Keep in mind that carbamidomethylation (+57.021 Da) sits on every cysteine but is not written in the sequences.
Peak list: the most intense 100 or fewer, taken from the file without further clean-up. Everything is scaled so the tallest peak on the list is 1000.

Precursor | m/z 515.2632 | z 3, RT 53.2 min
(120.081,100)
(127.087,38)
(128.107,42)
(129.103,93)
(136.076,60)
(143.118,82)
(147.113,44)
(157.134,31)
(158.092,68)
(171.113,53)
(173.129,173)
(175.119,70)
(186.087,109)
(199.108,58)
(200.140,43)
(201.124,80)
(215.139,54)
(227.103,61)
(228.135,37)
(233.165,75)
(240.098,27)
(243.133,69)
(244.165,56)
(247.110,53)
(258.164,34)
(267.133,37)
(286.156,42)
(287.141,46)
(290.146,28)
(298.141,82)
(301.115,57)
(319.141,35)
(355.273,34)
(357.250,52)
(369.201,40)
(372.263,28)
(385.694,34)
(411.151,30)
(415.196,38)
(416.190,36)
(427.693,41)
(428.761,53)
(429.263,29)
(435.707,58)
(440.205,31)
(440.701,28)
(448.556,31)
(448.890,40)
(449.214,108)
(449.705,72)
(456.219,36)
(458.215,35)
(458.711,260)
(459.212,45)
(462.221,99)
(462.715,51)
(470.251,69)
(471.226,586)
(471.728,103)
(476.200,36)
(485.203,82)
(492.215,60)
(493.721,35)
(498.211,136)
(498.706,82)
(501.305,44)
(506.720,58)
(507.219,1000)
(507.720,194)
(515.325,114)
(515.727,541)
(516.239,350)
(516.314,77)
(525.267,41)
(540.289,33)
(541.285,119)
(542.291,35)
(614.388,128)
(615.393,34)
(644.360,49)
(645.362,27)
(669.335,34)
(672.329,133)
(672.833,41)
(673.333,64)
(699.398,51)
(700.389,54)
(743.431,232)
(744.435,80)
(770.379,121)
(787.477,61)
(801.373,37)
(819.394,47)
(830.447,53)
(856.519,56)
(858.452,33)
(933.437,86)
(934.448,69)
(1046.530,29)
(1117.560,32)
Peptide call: VTPEAINFMATHGR, probability 0.99
PTMs: none
Molecular formula: C67H106N20O20S
Calculated mass: 1542.7613 Da
Mass error: +4.2 ppm
Matched intensity: 19%
Precursor neutral mass: 1542.768 Da
Residues the ladder does not order: V1-T2, P3-E4, H12-G13
Annotation: {"175.119": "y1", "369.201": "y3", "470.251": "y4", "541.285": "y5", "672.329": "y6", "819.394": "y7", "933.437": "y8", "1046.530": "y9", "1117.560": "y10", "448.556": "y12³⁺", "201.124": "b2", "158.092": "y1-NH3", "458.215": "y8-H2O²⁺", "458.711": "y8-NH3²⁺", "173.129": "a2", "120.081": "immonium F", "448.890": "y12³⁺ 13C", "459.212": "y8-NH3²⁺ 13C", "542.291": "y5 13C", "673.333": "y6 13C", "934.448": "y8 13C"}

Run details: Sampled organism(s): Moorella thermoacetica ATCC 39073. Conditions of this sample: strain: ATCC 39073. Proteins were proteolysed with trypsin. Instrument used: Orbitrap Fusion Lumos. Fragmentation used: HCD.